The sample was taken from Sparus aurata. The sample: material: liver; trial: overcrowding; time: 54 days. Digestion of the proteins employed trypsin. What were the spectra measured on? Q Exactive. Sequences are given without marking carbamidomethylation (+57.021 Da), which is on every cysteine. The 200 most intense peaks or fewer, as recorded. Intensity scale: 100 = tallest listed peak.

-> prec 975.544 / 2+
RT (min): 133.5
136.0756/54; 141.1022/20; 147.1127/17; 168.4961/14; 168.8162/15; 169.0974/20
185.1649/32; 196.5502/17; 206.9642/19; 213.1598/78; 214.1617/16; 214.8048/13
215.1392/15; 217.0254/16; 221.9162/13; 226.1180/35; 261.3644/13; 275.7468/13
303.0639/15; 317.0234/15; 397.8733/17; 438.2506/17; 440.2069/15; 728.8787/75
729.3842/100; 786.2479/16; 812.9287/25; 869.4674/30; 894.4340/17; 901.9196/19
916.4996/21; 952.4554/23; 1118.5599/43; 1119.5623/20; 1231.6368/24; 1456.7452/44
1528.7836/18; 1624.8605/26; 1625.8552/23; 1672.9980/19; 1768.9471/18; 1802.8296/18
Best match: LVLPAPQISDAELEEVVK
Est. probability: 0.90
Alternatives: nothing close
Mods: none | Chemical formula: C88H148N20O29 | Explained intensity: 60% | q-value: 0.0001 | Protein's organism: Sparus aurata | Measured neutral mass: 1949.073 Da | Order not shown by the fragments: L1-V2, P4-A5, P6-Q7, S9-D10, A11-V17
Peak annotations:
- int PA-CO, 141.1022
- y1, 147.1127
- int PA, 169.0974
- a2, 185.1649
- b2, 213.1598
- b2+i, 214.1617
- int PQ, 226.1180
- y13(2+), 728.8787
- y13(2+)+i, 729.3842
- y15(2+), 812.9287
- y16(2+), 869.4674
- y8, 916.4996
- y10, 1118.5599
- y10+i, 1119.5623
- y11, 1231.6368
- y13, 1456.7452
- y15, 1624.8605
- y15+i, 1625.8552